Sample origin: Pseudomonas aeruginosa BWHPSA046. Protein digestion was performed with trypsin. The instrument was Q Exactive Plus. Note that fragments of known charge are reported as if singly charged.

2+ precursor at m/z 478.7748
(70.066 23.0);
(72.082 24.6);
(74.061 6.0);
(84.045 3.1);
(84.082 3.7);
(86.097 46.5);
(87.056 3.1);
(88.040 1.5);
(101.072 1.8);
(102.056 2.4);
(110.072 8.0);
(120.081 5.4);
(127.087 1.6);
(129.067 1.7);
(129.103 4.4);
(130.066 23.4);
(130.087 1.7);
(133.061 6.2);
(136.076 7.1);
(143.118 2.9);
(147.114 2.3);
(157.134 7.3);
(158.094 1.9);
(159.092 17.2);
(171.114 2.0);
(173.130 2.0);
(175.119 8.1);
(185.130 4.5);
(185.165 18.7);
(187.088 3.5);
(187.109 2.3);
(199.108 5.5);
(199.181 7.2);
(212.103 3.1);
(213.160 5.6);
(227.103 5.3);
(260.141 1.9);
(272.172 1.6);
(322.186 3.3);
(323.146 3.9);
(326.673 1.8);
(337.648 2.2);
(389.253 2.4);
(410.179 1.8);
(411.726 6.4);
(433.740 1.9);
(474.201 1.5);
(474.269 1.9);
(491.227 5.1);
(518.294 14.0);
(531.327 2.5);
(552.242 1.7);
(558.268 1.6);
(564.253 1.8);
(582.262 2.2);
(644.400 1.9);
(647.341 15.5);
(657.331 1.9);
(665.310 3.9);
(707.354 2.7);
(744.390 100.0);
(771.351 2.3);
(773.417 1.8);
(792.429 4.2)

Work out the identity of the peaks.
175.119 y1
389.253 y3
518.294 y4
647.341 y5
744.390 y6
213.160 b2
158.094 y1-17
185.165 a2
199.108 internal-PE-28
227.103 internal-PE
70.066 immonium P
72.082 immonium V
74.061 immonium T
84.045 immonium E-18
86.097 immonium L/I
102.056 immonium E

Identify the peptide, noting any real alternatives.
LVPEETLR
Probability: 98%

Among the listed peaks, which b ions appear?
b2.

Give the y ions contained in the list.
y1, y3, y4, y5 and y6.